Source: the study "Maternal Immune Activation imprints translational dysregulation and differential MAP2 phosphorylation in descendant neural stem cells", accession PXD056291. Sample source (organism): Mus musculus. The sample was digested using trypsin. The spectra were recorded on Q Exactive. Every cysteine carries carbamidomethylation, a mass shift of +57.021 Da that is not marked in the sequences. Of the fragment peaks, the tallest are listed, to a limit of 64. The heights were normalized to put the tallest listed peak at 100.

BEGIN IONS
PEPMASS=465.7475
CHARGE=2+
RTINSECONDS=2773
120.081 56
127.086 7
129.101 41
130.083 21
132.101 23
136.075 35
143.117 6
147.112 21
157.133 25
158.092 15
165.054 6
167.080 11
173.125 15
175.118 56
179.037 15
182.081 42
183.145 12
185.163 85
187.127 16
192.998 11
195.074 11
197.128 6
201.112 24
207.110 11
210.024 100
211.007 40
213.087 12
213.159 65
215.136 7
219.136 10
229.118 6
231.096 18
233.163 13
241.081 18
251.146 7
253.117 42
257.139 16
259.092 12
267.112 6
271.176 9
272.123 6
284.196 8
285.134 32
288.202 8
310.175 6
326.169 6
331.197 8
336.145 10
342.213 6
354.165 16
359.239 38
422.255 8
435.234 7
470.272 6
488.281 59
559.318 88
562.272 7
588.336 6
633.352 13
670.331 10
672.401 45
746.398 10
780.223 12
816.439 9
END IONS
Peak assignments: [(175.12, "y1 +R"), (288.20, "y2 +L"), (359.24, "y3 +A"), (488.28, "y4 +E"), (559.32, "y5 +A"), (672.40, "y6 +L"), (259.09, "b2 +EE"), (158.09, "y1-NH3"), (271.18, "y2-NH3"), (342.21, "y3-NH3"), (470.27, "y4-H2O"), (241.08, "b2-H2O"), (354.17, "b3-H2O"), (231.10, "a2"), (272.12, "internal-AEA")]
ID: EELAEALR (99%)
Modified residues: none; Chemical formula: C39H67N11O15; Monoisotopic mass: 929.4818 Da; Cleavages seen: 6 of 7; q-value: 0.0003; Species: Mus musculus; Neutral mass: 929.480 Da; Residues whose order the peaks leave open: none